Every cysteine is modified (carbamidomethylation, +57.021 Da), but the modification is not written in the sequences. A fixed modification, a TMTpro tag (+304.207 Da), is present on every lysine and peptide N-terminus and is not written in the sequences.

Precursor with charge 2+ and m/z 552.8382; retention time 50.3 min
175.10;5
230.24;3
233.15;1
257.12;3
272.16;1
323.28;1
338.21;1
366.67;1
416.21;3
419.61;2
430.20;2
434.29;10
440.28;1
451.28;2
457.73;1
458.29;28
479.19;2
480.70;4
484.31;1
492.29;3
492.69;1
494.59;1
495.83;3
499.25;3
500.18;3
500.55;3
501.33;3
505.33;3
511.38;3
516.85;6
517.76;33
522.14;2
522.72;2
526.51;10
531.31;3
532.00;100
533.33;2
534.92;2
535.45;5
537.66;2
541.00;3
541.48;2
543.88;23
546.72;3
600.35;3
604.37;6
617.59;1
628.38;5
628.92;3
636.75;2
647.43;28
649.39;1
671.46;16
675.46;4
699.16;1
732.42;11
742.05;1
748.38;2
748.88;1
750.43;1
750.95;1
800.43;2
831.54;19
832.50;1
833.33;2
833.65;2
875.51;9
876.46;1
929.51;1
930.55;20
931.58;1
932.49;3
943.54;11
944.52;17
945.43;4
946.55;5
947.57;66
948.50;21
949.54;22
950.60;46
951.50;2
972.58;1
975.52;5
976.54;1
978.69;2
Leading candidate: EAVAGVVR
P(correct): 90%
Modified residues: only the fixed ones; Chemical formula: C42[13C]7H86N12[15N]2O14; Theoretical neutral mass: 1103.6623 Da; Cleavages seen: 7 of 7; Source protein: Uncharacterized protein (KY5_4895, A0A291QEN5); Protein's organism: Streptomyces formicae; Measured neutral mass: 1103.662 Da; Order taken from the database: none
Peak assignments: {"y1": 175.10, "y6": 600.35, "y7": 671.46, "b1": 434.29, "b2": 505.33, "b3": 604.37, "b4": 675.46, "b5": 732.42, "b6": 831.54, "b7": 930.55, "y2-NH3": 257.12, "a4": 647.43, "parent-H2O 2+": 543.88, "b6 M+1": 832.50, "b7 M+1": 931.58}

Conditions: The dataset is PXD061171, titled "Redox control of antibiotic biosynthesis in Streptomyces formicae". Taxon: Streptomyces formicae. Conditions of this sample: material: whole-cell biomass; medium: SFM agar; time: 5 days growth. The protease here was trypsin. How were the spectra acquired? On Orbitrap Eclipse, using CID. The fragment scans are low resolution (about ±0.5 m/z).